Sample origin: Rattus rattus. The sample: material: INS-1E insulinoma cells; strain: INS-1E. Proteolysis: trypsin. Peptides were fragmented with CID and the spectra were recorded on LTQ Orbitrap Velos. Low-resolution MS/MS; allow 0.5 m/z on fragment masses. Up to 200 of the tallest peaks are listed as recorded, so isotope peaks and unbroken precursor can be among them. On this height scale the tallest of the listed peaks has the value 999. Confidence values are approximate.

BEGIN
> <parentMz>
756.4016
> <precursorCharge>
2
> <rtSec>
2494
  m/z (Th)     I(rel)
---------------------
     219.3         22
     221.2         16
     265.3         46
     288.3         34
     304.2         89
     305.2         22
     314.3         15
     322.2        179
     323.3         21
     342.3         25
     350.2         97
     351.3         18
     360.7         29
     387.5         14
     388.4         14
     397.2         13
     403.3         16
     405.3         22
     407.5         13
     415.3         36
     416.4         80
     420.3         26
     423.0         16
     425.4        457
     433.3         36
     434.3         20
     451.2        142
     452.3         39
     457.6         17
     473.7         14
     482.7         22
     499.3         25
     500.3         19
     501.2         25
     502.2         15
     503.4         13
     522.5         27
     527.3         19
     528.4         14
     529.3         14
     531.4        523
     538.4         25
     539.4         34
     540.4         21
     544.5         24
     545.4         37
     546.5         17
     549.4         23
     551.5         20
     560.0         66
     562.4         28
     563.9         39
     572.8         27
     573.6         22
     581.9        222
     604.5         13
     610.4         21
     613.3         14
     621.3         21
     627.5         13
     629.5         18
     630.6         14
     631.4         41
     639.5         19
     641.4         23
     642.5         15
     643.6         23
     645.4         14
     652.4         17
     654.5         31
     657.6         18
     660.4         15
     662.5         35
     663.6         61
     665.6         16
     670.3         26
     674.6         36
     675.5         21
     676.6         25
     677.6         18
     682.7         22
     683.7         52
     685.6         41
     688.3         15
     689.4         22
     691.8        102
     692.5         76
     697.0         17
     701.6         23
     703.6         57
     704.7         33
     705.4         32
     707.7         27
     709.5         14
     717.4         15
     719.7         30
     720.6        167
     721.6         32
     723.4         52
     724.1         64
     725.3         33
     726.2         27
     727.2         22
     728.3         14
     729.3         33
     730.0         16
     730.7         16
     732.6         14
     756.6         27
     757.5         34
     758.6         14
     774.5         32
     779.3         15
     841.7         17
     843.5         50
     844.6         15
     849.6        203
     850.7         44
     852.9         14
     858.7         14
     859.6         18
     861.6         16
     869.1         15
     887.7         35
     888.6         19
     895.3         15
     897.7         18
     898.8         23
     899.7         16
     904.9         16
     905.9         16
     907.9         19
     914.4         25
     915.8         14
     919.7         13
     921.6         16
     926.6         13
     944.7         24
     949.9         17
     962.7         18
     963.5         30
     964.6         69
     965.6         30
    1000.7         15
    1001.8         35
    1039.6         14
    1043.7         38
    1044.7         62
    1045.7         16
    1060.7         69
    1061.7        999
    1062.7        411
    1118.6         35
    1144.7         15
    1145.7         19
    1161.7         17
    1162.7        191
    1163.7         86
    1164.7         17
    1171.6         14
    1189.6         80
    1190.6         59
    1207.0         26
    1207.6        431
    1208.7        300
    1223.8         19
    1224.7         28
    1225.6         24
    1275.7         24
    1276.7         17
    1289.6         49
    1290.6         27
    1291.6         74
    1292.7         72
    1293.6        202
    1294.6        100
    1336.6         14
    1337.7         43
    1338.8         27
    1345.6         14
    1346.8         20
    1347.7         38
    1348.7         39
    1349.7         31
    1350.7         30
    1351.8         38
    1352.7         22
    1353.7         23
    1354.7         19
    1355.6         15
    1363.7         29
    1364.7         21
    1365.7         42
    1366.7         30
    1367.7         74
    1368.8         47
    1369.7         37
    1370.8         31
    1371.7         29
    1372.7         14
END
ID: [Acetyl]-SGYTPDEK[iTRAQ8plex]LR [secure]
PTMs: acetylation on the N-terminus and an iTRAQ 8-plex tag on K8 | Elemental formula: C59[13C]7H106N17[15N]O22 | Monoisotopic mass: 1510.7934 Da | Explained intensity: 46% | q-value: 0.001 | From protein: NADH dehydrogenase [ubiquinone] 1 beta subcomplex subunit 6 (Ndufb6, A6IIR1) | Position in protein: 2-11 | Neutral mass: 1510.789 Da | Order taken from the database: G2-Y3
Peak identities: 288.3 = y2, 322.2 = a3, 350.2 = b3, 351.3 = b3 13C, 433.3 = b4-H2O, 451.2 = b4, 452.3 = b4 13C, 531.4 = y6++, 581.9 = y7++, 691.8 = y9++, 720.6 = y3, 721.6 = y3 13C, 849.6 = y4, 850.7 = y4 13C, 964.6 = y5, 965.6 = y5 13C, 1043.7 = y6-H2O, 1061.7 = y6, 1062.7 = y6 13C, 1162.7 = y7, 1163.7 = y7 13C, 1207.6 = b8-NH3, 1208.7 = b8-NH3 13C, 1224.7 = b8, 1225.6 = b8 13C, 1337.7 = b9, 1338.8 = b9 13C